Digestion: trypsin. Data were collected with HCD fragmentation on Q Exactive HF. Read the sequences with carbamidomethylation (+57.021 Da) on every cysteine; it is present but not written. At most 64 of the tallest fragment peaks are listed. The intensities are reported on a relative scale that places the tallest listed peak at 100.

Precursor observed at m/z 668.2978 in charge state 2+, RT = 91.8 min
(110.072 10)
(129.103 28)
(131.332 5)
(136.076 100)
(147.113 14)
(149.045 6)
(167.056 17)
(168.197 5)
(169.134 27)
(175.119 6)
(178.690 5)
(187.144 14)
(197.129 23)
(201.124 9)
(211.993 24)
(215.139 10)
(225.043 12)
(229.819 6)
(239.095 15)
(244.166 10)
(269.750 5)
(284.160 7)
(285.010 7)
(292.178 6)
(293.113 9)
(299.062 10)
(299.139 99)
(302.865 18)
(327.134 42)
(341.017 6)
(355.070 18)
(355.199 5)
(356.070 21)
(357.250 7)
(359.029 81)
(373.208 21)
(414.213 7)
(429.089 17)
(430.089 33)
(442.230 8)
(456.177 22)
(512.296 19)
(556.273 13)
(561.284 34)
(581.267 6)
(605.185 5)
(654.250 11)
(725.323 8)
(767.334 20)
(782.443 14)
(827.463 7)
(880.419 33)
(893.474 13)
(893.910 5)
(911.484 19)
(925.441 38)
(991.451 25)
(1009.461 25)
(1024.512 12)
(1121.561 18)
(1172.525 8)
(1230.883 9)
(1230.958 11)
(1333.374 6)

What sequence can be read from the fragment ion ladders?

The precursor at m/z 668.2978 with charge 2+ has a neutral mass of 1334.581 Da.

y series (read from the C-terminus; start 19.018, water plus a proton):
y1 147.113: +128.095 = K
y3 373.208: +226.095 = tentatively E + P, order unknown
y? 654.250: +281.042 = an unassigned stretch
y? 767.334: +113.084 = L/I
y? 880.419: +113.085 = L/I
y? 1009.461: +129.042 = E
y? 1172.525: +163.064 = Y
Delta mass, final y ion to intact peptide (MH+): 163.06 = Y

Take a proton (1.007) as the start and read the b series from the N-terminus:
b2 327.134: +326.127 = perhaps Y + Y
b3 456.177: +129.043 = E

Partial sequence: YYELL(281.042 Da)(226.095 Da)K. L stands for leucine or isoleucine, which have the same mass.

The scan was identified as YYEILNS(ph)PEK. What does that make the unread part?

NS(ph) accounts for the 281.042 gap (calc. 281.041).
PE accounts for the 226.095 gap (calc. 226.095).
Its calculated mass is 1334.580 Da, and the precursor gives 1334.581.

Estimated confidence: confident
Explained peaks: y1+ = 147.11, y3+ = 373.21, y5+ = 654.25, y6+ = 767.33, y7+ = 880.42, y8+ = 1009.46, y9+ = 1172.53, b2+ = 327.13, b3+ = 456.18, y1-H2O+ = 129.10, y3-H2O+ = 355.20, y4-H3PO4+ = 442.23, y5-H3PO4+ = 556.27, y7-H3PO4+ = 782.44, y8-H3PO4+ = 911.48, y8-H2O+ = 991.45, a2+ = 299.14, int. YE = 293.11, imm Y = 136.08